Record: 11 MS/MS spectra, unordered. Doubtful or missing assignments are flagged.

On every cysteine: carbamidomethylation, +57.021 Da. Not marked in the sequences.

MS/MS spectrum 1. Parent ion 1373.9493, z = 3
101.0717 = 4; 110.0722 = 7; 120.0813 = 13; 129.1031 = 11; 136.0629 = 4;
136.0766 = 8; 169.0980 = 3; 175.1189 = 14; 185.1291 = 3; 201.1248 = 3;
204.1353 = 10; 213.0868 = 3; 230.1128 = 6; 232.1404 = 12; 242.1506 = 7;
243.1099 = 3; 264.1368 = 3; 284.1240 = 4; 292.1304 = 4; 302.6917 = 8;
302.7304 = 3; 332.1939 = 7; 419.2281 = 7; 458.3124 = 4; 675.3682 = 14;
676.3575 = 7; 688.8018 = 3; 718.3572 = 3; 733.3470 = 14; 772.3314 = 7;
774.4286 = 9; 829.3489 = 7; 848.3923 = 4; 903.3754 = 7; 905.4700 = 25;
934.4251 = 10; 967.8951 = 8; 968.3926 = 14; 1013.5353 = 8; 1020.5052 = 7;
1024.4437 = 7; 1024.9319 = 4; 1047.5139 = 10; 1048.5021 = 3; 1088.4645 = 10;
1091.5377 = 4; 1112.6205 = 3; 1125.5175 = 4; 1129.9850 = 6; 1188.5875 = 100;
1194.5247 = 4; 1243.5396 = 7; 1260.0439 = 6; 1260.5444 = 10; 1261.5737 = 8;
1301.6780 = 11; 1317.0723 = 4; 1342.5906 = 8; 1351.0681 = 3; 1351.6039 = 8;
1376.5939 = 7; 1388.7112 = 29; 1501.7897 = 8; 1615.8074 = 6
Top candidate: no peptide assigned

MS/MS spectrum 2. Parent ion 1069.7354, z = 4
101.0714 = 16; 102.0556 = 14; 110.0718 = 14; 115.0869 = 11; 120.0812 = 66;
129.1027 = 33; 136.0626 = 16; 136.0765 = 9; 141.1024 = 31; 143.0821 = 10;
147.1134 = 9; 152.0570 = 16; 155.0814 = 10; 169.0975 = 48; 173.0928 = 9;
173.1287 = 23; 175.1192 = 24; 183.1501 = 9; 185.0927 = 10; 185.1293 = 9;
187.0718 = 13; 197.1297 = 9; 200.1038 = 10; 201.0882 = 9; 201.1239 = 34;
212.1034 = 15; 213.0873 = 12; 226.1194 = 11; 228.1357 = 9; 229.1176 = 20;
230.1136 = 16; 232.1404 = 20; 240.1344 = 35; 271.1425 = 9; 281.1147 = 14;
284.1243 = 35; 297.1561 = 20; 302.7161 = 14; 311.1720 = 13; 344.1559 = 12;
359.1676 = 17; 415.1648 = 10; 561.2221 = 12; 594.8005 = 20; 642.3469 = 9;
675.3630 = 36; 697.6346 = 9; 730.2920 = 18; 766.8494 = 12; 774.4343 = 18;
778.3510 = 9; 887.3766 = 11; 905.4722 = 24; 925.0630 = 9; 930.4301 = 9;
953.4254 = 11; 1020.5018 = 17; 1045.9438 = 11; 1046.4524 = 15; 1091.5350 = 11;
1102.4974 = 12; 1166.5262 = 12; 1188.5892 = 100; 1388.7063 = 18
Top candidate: no peptide assigned

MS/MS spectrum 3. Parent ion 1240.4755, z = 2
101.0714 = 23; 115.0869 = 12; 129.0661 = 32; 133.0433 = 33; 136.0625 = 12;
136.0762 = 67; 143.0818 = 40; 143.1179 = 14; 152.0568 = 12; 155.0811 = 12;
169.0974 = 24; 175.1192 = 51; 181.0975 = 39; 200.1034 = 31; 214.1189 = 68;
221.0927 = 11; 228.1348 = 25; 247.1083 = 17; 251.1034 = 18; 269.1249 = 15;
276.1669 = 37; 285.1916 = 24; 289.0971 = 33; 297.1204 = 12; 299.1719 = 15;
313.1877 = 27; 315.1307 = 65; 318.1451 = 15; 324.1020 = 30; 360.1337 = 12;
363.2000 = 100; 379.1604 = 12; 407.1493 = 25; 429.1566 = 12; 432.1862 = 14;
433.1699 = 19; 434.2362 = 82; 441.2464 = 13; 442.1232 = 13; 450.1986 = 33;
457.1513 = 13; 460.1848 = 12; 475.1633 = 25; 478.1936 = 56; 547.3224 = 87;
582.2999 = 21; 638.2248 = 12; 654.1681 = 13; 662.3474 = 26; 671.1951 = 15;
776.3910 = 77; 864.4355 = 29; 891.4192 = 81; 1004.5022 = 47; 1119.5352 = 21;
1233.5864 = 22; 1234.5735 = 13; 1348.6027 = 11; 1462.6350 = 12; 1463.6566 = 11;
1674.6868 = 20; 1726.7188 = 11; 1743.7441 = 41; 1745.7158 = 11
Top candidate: GAADYCPS[+79.9663]DNDNDIDNDLASTR at M+1
P(correct): 0.99
Calculated mass: 2477.9279 Da
Order taken from the database: G1-A2, P7-D9, D11-N12
Assignments: a2 at 101.0714, internal AA-CO at 115.0869, b2 at 129.0661, immonium C(cam) at 133.0433, immonium Y at 136.0762, internal AA at 143.0818, y1 at 175.1192, b3 at 200.1034, y2 at 276.1669, b4-H2O at 297.1204, b4 at 315.1307, internal YC at 324.1020, y3 at 363.2000, y4 at 434.2362, a5 at 450.1986, b5-H2O at 460.1848, b5 at 478.1936, y5 at 547.3224, b6 at 638.2248, y6 at 662.3474, y7 at 776.3910, y8 at 891.4192, y9 at 1004.5022, y10 at 1119.5352, y12 at 1348.6027, y13 at 1462.6350, y13 M+1 at 1463.6566, y16-H3PO4 at 1743.7441

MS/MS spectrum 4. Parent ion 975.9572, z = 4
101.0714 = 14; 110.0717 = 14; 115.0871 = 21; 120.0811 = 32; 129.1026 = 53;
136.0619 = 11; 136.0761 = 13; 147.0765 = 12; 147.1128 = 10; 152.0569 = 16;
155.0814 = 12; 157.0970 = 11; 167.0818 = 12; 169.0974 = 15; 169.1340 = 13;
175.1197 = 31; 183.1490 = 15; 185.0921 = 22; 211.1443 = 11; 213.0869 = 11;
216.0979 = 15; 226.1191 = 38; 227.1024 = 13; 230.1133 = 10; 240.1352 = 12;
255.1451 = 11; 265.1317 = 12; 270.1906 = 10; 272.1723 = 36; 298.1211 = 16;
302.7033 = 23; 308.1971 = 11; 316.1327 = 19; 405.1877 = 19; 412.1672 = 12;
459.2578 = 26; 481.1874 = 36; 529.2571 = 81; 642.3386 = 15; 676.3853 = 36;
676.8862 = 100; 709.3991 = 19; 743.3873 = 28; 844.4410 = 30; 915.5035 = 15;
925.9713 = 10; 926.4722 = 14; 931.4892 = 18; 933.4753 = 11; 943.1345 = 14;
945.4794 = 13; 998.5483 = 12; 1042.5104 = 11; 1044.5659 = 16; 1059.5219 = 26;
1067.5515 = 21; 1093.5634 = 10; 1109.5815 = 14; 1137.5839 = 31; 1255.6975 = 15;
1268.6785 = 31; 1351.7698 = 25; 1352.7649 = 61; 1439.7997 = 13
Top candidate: no reliable match

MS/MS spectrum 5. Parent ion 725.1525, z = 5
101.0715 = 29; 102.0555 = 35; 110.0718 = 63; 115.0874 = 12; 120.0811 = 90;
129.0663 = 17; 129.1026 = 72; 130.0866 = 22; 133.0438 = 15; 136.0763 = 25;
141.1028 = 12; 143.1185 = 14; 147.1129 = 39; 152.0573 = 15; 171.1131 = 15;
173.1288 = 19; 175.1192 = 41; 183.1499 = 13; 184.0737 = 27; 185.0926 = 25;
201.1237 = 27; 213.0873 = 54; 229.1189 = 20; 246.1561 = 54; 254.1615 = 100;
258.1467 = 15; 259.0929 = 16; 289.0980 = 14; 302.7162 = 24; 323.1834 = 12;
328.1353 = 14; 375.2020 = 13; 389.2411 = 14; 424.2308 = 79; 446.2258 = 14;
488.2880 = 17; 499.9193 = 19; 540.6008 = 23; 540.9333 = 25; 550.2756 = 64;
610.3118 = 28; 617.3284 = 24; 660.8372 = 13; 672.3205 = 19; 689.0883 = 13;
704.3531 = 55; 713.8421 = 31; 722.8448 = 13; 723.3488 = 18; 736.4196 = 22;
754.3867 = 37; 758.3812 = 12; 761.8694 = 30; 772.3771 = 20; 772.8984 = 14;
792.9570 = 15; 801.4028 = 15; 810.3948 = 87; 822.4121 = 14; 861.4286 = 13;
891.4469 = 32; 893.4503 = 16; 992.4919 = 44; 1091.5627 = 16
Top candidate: not identified

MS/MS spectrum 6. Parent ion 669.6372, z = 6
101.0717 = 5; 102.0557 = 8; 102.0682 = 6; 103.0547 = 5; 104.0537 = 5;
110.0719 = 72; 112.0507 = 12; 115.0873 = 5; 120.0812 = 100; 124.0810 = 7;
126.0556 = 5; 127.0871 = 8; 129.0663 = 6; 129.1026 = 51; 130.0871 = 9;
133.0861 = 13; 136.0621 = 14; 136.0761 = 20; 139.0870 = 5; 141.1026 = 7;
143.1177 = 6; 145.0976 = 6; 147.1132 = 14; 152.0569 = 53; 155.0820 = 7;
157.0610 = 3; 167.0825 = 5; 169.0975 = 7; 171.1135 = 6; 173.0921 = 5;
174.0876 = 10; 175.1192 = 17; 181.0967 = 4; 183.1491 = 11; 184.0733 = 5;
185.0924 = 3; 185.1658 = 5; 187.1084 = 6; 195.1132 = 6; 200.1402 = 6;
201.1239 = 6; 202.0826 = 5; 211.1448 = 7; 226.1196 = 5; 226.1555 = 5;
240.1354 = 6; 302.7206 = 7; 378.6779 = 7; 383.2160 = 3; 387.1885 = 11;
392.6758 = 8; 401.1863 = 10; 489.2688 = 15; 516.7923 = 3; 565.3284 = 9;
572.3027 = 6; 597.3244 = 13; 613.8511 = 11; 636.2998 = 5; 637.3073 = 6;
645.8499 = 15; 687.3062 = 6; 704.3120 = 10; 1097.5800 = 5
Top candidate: unidentified

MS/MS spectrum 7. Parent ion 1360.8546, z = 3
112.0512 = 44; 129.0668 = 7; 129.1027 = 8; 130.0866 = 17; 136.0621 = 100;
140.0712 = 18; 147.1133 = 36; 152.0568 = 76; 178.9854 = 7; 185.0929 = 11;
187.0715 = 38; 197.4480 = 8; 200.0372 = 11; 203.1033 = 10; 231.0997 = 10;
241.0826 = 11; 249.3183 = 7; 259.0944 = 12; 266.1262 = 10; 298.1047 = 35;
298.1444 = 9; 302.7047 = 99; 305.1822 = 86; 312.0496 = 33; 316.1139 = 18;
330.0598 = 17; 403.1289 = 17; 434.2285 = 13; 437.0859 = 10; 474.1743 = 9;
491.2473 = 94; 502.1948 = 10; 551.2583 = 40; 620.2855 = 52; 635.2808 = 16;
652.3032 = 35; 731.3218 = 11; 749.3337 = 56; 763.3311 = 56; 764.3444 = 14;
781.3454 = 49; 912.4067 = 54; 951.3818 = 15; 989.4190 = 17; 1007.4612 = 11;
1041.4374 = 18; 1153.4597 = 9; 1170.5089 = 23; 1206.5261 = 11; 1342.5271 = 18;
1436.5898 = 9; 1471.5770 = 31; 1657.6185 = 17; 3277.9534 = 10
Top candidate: no reliable match

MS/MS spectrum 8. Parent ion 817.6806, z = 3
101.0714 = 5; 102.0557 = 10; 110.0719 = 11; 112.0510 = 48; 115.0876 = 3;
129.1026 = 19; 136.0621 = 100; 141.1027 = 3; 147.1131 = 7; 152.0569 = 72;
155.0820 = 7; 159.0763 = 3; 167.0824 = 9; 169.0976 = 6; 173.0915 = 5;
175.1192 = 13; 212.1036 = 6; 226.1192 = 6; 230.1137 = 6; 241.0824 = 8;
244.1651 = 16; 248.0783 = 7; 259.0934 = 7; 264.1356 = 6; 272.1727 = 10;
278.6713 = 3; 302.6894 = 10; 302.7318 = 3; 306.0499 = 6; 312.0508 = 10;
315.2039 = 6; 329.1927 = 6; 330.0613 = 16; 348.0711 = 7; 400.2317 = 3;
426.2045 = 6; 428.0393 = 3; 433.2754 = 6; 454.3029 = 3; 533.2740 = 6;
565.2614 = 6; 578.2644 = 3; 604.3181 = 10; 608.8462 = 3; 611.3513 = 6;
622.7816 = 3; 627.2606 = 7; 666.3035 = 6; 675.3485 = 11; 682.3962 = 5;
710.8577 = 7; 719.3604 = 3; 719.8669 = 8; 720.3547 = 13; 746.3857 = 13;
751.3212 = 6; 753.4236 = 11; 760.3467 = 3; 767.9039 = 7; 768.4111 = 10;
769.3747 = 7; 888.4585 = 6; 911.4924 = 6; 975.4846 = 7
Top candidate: PGGPDRTS[+79.9663]TSSTT[+79.9663]ASAAAAAAM[+15.9949]APK
P(correct): 0.10
Could also be: PGGPDRTS[+79.9663]TS[+79.9663]STTASAAAAAAM[+15.9949]APK (0.10); PGGPDRTS[+79.9663]TSS[+79.9663]TTASAAAAAAM[+15.9949]APK (0.05); PGGPDRTS[+79.9663]TSST[+79.9663]TASAAAAAAM[+15.9949]APK (0.05); none of these (0.70)
The fragments leave the site open.
Assignments under the best match: y1-H2O at 129.1026, y1 at 147.1131, b2 at 155.0820, b3 at 212.1036, y2 at 244.1651, y3 at 315.2039, b9-H3PO4++ at 426.2045, y5 at 533.2740, y6 at 604.3181, y7-CH4SO at 611.3513, y7 at 675.3485, y8-CH4SO at 682.3962, y8 at 746.3857, y9-CH4SO at 753.4236, y10 at 888.4585, y11-CH4SO at 911.4924, y11 at 975.4846

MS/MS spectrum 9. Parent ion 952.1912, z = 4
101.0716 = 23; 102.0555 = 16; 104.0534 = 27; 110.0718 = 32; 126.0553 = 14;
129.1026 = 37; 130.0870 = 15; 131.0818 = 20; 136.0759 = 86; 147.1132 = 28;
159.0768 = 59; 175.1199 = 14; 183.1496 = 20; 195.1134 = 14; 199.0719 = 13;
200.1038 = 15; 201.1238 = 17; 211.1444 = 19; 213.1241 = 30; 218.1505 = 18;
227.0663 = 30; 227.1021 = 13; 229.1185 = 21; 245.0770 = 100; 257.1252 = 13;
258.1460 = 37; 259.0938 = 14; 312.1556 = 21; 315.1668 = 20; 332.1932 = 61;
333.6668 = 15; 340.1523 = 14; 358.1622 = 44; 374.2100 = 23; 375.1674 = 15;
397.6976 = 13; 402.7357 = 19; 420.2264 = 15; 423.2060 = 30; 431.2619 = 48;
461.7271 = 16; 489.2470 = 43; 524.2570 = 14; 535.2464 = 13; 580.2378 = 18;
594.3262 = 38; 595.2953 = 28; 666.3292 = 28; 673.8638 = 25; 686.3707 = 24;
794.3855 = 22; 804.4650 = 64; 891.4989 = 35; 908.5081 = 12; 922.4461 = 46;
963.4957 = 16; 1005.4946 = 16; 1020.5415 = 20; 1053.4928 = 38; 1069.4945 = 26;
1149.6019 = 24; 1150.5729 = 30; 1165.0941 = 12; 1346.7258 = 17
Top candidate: unknown

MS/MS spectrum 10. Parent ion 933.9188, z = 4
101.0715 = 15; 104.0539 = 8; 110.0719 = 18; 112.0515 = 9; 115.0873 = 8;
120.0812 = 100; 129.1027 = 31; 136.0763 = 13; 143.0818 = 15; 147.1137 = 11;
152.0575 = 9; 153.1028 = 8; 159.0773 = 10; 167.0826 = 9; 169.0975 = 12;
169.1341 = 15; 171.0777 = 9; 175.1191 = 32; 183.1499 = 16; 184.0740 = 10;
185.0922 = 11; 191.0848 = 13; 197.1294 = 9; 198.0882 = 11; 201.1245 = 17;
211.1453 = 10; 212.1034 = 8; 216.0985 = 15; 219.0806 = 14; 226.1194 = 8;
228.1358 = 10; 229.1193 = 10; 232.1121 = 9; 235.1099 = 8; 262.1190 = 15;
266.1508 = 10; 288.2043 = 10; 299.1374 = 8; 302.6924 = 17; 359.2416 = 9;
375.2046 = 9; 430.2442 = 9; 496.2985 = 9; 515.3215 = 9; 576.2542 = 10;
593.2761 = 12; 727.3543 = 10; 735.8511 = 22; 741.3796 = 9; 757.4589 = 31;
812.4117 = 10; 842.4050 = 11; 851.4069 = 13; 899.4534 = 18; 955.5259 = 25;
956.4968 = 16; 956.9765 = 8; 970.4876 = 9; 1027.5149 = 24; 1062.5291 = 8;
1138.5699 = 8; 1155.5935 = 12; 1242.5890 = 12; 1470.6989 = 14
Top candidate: not identified

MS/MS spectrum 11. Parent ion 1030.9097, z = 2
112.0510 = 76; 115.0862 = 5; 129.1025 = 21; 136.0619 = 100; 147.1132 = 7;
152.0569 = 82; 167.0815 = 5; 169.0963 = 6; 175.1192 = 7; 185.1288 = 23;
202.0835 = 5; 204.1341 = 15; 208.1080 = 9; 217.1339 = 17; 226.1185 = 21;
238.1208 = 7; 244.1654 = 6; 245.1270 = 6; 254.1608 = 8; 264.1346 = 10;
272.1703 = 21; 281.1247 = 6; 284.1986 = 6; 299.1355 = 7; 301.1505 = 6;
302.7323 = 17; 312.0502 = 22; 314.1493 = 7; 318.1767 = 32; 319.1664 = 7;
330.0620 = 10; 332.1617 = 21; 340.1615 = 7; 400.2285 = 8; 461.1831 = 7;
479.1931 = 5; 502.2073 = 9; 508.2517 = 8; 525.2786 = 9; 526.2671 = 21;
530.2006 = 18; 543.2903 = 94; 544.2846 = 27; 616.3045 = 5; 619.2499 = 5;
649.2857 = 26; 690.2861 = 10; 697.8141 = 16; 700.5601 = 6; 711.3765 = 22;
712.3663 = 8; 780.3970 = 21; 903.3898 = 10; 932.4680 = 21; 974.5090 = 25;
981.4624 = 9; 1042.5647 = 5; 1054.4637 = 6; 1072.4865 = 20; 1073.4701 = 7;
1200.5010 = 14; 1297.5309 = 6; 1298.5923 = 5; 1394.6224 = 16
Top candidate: unidentified

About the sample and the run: The sample originates from Neurospora crassa. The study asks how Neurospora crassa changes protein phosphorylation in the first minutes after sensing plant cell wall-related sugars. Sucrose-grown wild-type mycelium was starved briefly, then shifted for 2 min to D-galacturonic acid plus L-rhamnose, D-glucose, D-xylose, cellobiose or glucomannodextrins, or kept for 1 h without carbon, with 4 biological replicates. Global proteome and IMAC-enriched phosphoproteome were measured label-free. Tandem mass spectra were obtained on Q Exactive.